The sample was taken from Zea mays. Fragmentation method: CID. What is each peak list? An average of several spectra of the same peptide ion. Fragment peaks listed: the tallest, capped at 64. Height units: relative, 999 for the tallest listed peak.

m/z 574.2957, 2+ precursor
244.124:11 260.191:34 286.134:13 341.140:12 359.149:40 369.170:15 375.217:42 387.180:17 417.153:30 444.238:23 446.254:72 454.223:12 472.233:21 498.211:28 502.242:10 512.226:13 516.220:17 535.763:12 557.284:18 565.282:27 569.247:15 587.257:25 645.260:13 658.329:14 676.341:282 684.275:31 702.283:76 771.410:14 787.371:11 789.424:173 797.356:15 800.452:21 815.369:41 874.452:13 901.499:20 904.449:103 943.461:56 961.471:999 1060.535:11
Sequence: SVGDLTEADLK
Assignment confidence: 99%
Mods: none
Molecular formula: C48H82N12O20
Calculated monoisotopic mass: 1146.5768 Da
Fragment assignments: 961.471 (y9) | 676.341 (y6) | 789.424 (y7) | 904.449 (y8) | 446.254 (y4) | 943.461 (y9-H2O) | 375.217 (y3) | 359.149 (b4) | 260.191 (y2) | 417.153 (int. TEAD) | 565.282 (prec-H2O++) | 444.238 (a5) | 472.233 (b5) | 557.284 (y5-H2O) | 387.180 (int. GDLT) | 658.329 (y6-H2O) | 771.410 (y7-H2O) | 286.134 (int. GDL) | 454.223 (b5-H2O) | 341.140 (b4-H2O) | 244.124 (b3) | 1060.535 (y10)